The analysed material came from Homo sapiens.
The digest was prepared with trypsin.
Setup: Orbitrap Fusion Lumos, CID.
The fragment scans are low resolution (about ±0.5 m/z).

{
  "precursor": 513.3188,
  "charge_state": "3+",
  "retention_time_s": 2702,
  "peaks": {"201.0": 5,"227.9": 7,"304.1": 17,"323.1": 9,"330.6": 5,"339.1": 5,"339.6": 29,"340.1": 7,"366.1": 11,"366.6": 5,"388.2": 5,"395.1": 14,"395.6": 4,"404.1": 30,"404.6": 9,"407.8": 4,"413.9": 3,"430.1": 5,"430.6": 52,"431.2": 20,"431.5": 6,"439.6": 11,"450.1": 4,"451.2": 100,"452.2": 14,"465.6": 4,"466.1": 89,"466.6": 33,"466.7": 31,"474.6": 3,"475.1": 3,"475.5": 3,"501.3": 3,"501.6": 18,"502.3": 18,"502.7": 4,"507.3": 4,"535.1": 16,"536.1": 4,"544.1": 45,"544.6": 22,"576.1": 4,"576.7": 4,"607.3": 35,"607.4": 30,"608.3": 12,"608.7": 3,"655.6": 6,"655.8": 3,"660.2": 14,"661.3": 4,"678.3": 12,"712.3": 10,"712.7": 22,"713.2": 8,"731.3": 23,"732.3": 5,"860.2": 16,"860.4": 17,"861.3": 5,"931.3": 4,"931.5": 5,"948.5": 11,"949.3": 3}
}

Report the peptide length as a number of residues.
8 amino acid residues.

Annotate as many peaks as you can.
[(451.2, "y1+"), (607.4, "y2+"), (678.3, "y3+"), (339.6, "y3++"), (860.4, "b5+"), (430.6, "b5++"), (544.1, "b7++"), (475.1, "b2-H2O+"), (304.1, "y2++ or b3++"), (466.1, "b6++ or y5++"), (452.2, "y1+ iso1"), (608.3, "y2+ iso1"), (861.3, "b5+ iso1")]

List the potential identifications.
[TMTpro]-STNPRARK[TMTpro] - probable

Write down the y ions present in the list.
y1, y2 and y3.

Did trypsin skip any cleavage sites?
2: after R5 and R7.

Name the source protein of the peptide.
Speedy protein E2 (SPDYE2, Q495Y8), residues 319 to 326; number of other genes with the same peptide: 2.

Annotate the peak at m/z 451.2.
At m/z 451.2: y1+, corresponding to the last residue (K), charge 1+.